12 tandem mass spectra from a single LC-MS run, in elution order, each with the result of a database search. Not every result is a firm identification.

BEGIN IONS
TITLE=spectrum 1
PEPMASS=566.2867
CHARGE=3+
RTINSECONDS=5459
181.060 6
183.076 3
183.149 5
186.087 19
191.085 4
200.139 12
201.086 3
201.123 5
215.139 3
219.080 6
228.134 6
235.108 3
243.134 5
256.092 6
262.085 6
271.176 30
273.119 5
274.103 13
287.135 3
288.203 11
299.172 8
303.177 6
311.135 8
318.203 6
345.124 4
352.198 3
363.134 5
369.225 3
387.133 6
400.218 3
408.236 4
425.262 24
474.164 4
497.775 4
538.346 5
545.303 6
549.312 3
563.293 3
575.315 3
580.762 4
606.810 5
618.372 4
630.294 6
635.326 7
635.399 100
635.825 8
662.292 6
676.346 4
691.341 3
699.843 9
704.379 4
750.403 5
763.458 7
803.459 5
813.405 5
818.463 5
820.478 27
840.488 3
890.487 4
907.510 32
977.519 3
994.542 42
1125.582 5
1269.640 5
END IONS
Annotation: y5 635.399 | y9 994.542 | y8 907.510 | y2-NH3 271.176 | y7 820.478 | y3 425.262 | b3 186.087 | int. EGS 274.103 | y2 288.203 | y13^2+ 699.843 | y12^2+ 13C 635.825 | b4 299.172 | y12^2+ 635.326 | y6 763.458 | int. EGS-H2O 256.092 | int. GGI 228.134 | int. SM 219.080 | y5^2+ 318.203 | int. SGQ 273.119 | y10 1125.582 | y4 538.346 | y11^2+ 606.810 | y16^2+ 813.405 | int. GSMS 363.134 | int. IE 243.134 | y12 1269.640 | y7-NH3 803.459 | y3-NH3 408.236 | y5-NH3 618.372 | y8-NH3 890.487 | y9^2+ 497.775 | int. SM-CO 191.085 | int. IE-CO 215.139 | y9-NH3 977.519 | y10^2+ 563.293
Best hit: AGGIEGSMSSGQPIHIR (very high)
PTMs: none; Explained intensity: 76%; Protein match: Chorismate synthase (aroC, Q8KCI9); Residues: 297-313; Species: Chlorobaculum tepidum

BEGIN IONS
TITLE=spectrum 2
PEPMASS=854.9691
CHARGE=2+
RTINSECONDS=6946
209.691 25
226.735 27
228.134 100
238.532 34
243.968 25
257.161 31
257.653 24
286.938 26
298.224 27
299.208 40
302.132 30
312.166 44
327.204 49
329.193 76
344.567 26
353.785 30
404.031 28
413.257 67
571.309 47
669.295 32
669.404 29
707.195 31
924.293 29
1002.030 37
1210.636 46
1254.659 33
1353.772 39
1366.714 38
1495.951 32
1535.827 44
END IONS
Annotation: b3 228.134 | y3 329.193 | b4 327.204 | y14-NH3 1535.827 | y3-NH3 312.166 | a4 299.208 | y6 669.404
Best hit: VGAVIEEADRLNIPGR (high)
PTMs: none; Explained intensity: 33%; Protein match: Phosphoribosylformylglycinamidine synthase subunit PurL (purL, Q8KD17); Residues: 700-715; Species: Chlorobaculum tepidum

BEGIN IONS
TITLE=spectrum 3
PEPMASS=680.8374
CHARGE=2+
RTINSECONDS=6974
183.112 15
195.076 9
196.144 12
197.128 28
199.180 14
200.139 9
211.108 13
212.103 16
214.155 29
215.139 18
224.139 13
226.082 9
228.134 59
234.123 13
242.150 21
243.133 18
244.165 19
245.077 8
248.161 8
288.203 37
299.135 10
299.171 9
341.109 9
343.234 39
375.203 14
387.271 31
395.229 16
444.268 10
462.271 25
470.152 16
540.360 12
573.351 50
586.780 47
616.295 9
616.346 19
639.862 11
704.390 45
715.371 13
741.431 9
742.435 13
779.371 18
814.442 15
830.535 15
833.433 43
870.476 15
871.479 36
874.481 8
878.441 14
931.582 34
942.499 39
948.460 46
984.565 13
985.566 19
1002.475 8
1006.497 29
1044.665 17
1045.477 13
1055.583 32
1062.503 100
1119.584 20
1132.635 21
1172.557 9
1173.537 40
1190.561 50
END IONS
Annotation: y8 1062.503 | y9 1190.561 | y4 573.351 | y9-H2O^2+ 586.780 | y7 948.460 | y5 704.390 | y6 833.433 | y9-NH3 1173.537 | y2 288.203 | y3 387.271 | y8-NH3 1045.477 | b3 299.171 | y9-H2O 1172.557
Best hit: AVQNDEMWVLR (very high)
PTMs: none; Explained intensity: 36%; Protein match: Vitamin B12-dependent ribonucleotide reductase (CT0578, Q8KEV4); Residues: 363-373; Species: Chlorobaculum tepidum
Further peaks fit a co-eluting peptide: QLIGAVTNM(ox)IER, 2+, precursor 680.87. Ions: b2 242.150 | y6 779.371 | y7 878.441 | y9 1006.497 | y10 1119.584

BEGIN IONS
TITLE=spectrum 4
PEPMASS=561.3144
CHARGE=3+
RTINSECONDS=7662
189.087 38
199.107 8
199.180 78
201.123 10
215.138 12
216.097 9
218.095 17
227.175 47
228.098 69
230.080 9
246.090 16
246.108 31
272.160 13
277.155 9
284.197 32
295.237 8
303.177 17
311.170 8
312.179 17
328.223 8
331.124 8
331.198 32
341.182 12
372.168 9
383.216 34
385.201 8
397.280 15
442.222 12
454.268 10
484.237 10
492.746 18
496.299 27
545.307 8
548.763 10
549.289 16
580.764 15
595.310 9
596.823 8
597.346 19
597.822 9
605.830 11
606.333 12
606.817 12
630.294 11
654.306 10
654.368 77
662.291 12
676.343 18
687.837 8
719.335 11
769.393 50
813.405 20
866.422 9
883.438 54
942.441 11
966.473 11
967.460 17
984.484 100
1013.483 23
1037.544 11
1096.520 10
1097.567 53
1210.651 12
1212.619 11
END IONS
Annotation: y9 984.484 | int. LL-CO 199.180 | y6 654.368 | b3-H2O 228.098 | y8 883.438 | y10 1097.567 | y7 769.393 | int. LL 227.175 | b2 189.087 | y3 383.216 | int. GLL 284.197 | b3 246.108 | y4 496.299 | y5 597.346 | y9^2+ 492.746 | y9-NH3 967.460 | y2 312.179 | y10^2+ 549.289 | int. GLLL 397.280 | int. TGL 272.160 | y8^2+ 442.222 | y11 1210.651 | y11^2+ 13C 606.333 | int. LT 215.138 | b4-H2O 341.182 | y11^2+ 605.830 | y9-H2O 966.473 | b5-H2O 454.268 | y9-NH3^2+ 484.237 | int. TN 216.097 | y7^2+ 385.201 | int. TND 331.124 | y11-H2O^2+ 596.823 | int. LLT 328.223
Best hit: STGLLLLTNDGTLAHR (very high)
PTMs: none; Explained intensity: 72%; Protein match: Pseudouridine synthase (rsuA, Q8KF53); Residues: 115-130; Species: Chlorobaculum tepidum
Further peaks fit a co-eluting peptide: NMIYM(ox)AEHMIEQR, 3+, precursor 561.25. Ions: b2 246.090 | y2 303.177 | y4 545.307 | y5 676.343 | y6 813.405 | y7 942.441 | y8 1013.483

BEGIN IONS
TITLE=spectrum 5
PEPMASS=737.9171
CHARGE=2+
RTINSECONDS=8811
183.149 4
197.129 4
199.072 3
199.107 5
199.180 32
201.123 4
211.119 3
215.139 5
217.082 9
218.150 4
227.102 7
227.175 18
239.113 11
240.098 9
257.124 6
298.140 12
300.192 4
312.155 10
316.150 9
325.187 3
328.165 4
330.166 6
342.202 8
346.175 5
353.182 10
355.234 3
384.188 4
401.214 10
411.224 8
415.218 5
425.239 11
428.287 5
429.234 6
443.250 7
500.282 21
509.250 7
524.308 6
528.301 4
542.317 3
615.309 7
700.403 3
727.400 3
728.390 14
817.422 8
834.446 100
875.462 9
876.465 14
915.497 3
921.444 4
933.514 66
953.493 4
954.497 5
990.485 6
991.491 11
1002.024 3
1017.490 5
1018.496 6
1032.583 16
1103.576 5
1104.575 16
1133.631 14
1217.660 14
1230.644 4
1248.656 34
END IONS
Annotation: y7 834.446 | y8 933.514 | y11 1248.656 | a2 199.180 | b2 227.175 | y9 1032.583 | y10 1133.631 | int. DTV-H2O 298.140 | b4-H2O 425.239 | int. IDT-H2O 312.155 | int. DT 217.082 | int. DTV 316.150 | b3 342.202 | y7-NH3 817.422 | b4 443.250 | int. IDT 330.166 | int. IDTV 429.234 | b5-H2O 524.308 | int. PT 199.107 | int. DTVV 415.218 | int. TVV 300.192 | y11-H2O 1230.644 | int. VP 197.129 | int. TV 201.123 | b5 542.317 | y8-H2O 915.497 | int. DT-H2O 199.072
Best hit: IIDTVVPTNLFSR (high)
PTMs: none; Explained intensity: 60%; Protein match: Uncharacterized protein (CT1366, Q8KCP7); Residues: 75-87; Species: Chlorobaculum tepidum

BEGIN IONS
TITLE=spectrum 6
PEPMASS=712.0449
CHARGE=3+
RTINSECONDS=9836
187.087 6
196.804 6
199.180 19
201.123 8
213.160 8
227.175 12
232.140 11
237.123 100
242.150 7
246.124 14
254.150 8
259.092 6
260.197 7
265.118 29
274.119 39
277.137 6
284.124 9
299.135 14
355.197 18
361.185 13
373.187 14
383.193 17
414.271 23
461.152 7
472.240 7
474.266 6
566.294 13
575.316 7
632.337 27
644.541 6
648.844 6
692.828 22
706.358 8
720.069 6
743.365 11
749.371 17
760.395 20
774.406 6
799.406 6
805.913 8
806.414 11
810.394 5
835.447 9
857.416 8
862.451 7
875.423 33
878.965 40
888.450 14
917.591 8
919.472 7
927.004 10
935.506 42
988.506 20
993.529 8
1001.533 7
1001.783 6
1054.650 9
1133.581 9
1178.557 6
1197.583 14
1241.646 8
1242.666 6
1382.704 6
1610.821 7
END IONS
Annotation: a2 237.123 | y15^2+ 935.506 | y14^2+ 878.965 | b2 265.118 | y13^2+ 835.447 | y8 1054.650 | y7 917.591 | int. SDEE 461.152 | y2 260.197
Best hit: TYLSDEELEHFRQLLLK (high)
PTMs: none; Explained intensity: 29%; Protein match: DnaK suppressor protein, putative (CT0312, Q8KFL4); Residues: 27-43; Species: Chlorobaculum tepidum
Further peaks fit a co-eluting peptide: SWVLAFSTGPVIDQGTIEGR, 3+, precursor 711.70. Ions: y2 232.140 | b2 274.119 | y3 361.185 | b3 373.187 | y4 474.266 | y5 575.316 | y6 632.337 | y7 760.395 | y8 875.423 | y9 988.506 | y12 1241.646

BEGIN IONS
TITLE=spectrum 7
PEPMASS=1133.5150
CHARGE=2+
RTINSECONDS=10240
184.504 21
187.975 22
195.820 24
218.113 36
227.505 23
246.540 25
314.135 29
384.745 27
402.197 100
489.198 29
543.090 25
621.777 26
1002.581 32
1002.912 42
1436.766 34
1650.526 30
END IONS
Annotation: y4 402.197 | y2 218.113 | int. PEFD 489.198
Best hit: ESLPEFDESVWLEGVM(ox)PSAQ (low)

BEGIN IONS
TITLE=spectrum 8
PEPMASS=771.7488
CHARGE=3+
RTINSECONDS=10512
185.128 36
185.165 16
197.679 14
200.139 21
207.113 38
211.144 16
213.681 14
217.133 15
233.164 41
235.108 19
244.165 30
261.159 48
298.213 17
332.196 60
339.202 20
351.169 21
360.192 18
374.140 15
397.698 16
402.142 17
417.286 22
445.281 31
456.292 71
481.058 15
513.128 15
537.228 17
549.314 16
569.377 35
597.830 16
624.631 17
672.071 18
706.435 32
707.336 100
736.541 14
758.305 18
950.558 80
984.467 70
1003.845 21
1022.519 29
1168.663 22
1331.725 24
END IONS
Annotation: y8 950.558 | y4 456.292 | y5 569.377 | y6 706.435 | y11 1331.725 | y10 1168.663 | b4-H2O 339.202 | y9^2+ 549.314
Best hit: GIVSVGFGHQYAFPFHIPIAR (high)
PTMs: none; Explained intensity: 26%; Protein match: Glycosyltransferase (CT0344, Q8KFI2); Residues: 192-212; Species: Chlorobaculum tepidum

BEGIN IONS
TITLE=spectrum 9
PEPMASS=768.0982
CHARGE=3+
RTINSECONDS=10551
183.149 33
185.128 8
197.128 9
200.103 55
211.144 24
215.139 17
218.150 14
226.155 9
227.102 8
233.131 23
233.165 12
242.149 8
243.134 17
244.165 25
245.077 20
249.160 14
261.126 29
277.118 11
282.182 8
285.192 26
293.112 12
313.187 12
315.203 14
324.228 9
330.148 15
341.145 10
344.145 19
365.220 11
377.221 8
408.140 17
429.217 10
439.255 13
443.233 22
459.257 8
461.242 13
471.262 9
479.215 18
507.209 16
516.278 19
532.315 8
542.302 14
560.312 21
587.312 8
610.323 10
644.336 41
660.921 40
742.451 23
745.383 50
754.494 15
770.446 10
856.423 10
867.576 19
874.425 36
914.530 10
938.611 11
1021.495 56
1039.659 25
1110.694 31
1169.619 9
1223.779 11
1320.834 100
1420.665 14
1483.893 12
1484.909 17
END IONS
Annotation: y13 1320.834 | b3 200.103 | y13^2+ 660.921 | y11 1110.694 | a4 285.192 | y10 1039.659 | y14^2+ 742.451 | int. EDV 344.145 | y8 867.576 | y14 13C 1484.909 | int. YED 408.140 | int. YEDV 507.209 | y7 754.494 | y2 218.150 | b4 313.187 | y14 1483.893 | y12 1223.779 | y9 938.611 | int. PLL 324.228 | int. PLA 282.182 | int. GAL 242.149
Best hit: AGALYEDVYPLATALGRPLLAK (very high)
PTMs: none; Explained intensity: 40%; Protein match: Argininosuccinate synthase (argG, Q8KDE0); Residues: 80-101; Species: Chlorobaculum tepidum

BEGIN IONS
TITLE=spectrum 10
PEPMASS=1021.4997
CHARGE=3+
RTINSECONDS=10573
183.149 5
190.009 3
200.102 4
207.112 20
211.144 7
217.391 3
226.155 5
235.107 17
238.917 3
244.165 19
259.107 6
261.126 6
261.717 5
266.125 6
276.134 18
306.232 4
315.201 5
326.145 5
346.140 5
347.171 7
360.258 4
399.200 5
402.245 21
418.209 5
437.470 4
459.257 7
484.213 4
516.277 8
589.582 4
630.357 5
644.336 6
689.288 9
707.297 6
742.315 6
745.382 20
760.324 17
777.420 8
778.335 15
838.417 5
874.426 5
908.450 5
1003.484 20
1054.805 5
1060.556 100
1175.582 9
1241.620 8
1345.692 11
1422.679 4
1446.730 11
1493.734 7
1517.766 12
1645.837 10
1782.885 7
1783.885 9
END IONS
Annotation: y8 1060.556 | y3 402.245 | a2 207.112 | int. FQ 276.134 | b2 235.107 | y13 1517.766 | y12 1446.730 | y11 1345.692 | y14 1645.837 | y15 13C 1783.885 | y9 1175.582 | y22^2+ 1241.620 | y6 777.420 | int. AFQ 347.171 | y15 1782.885 | int. HQ 266.125 | y5 630.357 | int. AFQA 418.209 | int. QA 200.102
Best hit: YAFQAGATVEEIHQATGIDPWFLDNIR (high)
PTMs: none; Explained intensity: 54%; Protein match: Carbamoyl-phosphate synthase, medium subunit (carB1, Q8KBW0); Residues: 450-476; Species: Chlorobaculum tepidum

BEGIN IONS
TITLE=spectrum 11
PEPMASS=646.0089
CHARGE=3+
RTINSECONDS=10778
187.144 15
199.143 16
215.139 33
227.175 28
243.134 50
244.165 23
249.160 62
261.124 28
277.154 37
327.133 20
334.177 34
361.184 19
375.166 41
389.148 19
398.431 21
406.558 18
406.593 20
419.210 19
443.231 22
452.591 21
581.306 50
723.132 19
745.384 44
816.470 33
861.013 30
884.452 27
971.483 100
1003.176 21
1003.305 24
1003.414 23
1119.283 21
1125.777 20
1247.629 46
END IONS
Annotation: y8 971.483 | y10 1247.629 | y12^2+ 745.384 | b3 334.177 | y7 884.452 | y2 244.165
Best hit: GLYLLEYISYSFDKPK (high)
PTMs: none; Explained intensity: 27%; Protein match: DNA-directed RNA polymerase subunit beta (rpoB, Q8KG15); Residues: 67-82; Species: Chlorobaculum tepidum

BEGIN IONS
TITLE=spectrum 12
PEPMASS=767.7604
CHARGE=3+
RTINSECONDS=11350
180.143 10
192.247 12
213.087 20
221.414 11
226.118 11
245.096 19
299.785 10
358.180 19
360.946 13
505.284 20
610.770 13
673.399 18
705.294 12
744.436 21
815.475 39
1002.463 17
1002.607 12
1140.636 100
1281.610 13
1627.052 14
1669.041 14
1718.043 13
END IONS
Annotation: y11 1140.636 | y8 815.475 | y7 744.436 | int. PD 213.087 | int. PFFI 505.284 | int. PM(ox) 245.096 | int. IPM(ox) 358.180 | y6 673.399
Best hit: VSPFFIPM(ox)LIPDIAAGQISIR (low)

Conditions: Organism of origin: Chlorobaculum tepidum TLS. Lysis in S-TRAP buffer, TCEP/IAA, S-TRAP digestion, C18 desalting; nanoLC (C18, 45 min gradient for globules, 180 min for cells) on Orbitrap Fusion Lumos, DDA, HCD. Digest: trypsin. MS2 fragmentation method: HCD.